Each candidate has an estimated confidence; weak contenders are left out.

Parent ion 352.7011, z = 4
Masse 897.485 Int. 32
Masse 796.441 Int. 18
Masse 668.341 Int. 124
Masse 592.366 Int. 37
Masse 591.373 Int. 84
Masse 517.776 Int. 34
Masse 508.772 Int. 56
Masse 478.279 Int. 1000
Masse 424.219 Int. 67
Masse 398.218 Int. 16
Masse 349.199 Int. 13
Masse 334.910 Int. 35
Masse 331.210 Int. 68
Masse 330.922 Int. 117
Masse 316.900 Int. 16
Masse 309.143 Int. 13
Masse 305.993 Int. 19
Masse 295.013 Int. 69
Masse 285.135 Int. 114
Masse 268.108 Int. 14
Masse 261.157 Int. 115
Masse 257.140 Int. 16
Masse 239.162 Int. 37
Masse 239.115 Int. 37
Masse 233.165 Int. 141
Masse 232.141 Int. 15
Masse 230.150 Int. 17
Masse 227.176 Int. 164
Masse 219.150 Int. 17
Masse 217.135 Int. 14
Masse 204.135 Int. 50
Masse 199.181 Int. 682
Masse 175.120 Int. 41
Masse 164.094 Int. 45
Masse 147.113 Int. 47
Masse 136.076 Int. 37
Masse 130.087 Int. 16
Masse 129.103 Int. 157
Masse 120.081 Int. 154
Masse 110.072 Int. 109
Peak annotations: 147.113 y1 +K; 204.135 y2 +G; 261.157 y3 +G; 424.219 y4 +Y; 668.341 y6 +PF; 796.441 y7 +K; 897.485 y8 +T; 517.776 y9 2+ +H; 227.176 b2 +II; 129.103 y1-H2O; 130.087 y1-NH3; 508.772 y9-H2O 2+; 199.181 a2; 230.150 int(TK); 239.115 int(HT); 257.140 int(FH-CO); 285.135 int(FH); 398.218 int(IFH); 110.072 imm H; 120.081 imm F; 136.076 imm Y
Sequence: IIFHTKPFYGGK (prob. 99%)
Precursor mass error: +3.0 ppm | Share of listed intensity explained: 53% | Backbone bonds with an ion: 9 of 11 | Protein match: Oxysterol-binding protein-related protein 9 (OSBPL9, Q96SU4) | Position in protein: 590-601 | Protein's organism: Homo sapiens | Neutral mass: 1406.775 Da | Order taken from the database: P7-F8

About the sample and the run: The biological source of the sample is Homo sapiens. For these spectra the fragmentation method was HCD.